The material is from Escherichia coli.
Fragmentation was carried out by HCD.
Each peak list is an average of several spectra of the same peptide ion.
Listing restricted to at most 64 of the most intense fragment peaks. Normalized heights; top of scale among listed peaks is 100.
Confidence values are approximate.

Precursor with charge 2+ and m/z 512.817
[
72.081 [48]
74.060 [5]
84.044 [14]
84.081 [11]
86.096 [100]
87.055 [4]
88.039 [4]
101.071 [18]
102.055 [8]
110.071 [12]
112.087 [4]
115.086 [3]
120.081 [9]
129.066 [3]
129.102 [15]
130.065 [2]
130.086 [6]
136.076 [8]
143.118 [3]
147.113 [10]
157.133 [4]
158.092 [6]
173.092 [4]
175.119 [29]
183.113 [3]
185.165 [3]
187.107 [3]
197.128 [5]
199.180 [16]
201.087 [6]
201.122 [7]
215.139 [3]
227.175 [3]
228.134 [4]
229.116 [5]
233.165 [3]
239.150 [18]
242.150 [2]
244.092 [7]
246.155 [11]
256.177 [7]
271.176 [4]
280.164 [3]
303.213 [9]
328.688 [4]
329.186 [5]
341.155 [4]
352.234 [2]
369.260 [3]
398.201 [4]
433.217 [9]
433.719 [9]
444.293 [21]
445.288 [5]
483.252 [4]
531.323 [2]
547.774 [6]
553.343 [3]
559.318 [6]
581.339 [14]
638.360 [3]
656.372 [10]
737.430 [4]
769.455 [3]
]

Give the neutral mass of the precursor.
The m/z less the proton mass (1.00728), all multiplied by 2, is 1023.619 Da.

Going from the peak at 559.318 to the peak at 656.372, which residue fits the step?
For a gap of 97.054, the match is proline (P), with residue mass 97.053.

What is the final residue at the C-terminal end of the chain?
That is arginine (R).

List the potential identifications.
VRLPN[Deamidated]GVLR
Certainty: 99%
Next best: none found

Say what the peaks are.
  175.119 y(1)
  444.293 y(4)
  559.318 y(5)
  280.164 y(5)++
  656.372 y(6)
  328.688 y(6)++
  769.455 y(7)
  256.177 b(2)
  369.260 b(3)
  581.339 b(5)
  638.360 b(6)
  737.430 b(7)
  158.092 y(1)-NH3
  271.176 y(2)-NH3
  239.150 b(2)-NH3
  352.234 b(3)-NH3
  553.343 a(5)
  72.081 immonium V
  86.096 immonium L/I
  112.087 immonium R-NH3
  445.288 y(4) M+1

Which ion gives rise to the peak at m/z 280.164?
The ion at m/z 280.164 is y(5)++, corresponding to the last 5 residues (NGVLR), charge 2+.

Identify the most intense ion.
The annotation at m/z 86.096 is immonium L/I, which stands for the immonium ion of leucine or isoleucine.